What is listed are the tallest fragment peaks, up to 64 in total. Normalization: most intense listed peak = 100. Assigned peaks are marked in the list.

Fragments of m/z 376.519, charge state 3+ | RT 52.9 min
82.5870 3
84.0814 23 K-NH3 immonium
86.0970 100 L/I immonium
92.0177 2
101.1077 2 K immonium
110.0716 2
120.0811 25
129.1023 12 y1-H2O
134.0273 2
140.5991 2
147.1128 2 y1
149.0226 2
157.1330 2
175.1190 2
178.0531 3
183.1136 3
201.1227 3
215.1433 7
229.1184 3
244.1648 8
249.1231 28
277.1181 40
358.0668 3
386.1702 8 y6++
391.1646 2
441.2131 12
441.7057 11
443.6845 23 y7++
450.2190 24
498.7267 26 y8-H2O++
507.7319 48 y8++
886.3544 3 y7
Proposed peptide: LKDMNYSEK
Assignment confidence: 55%
Other candidates: LKDIC(cam)SM(diox)TK (confidence 5%); something else (confidence 40%)
Different peptides fit this precursor.
Measured neutral mass: 1126.535 Da

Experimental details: Species sampled: Homo sapiens. Enzyme used for proteolysis: trypsin. The instrument used was Q Exactive HF.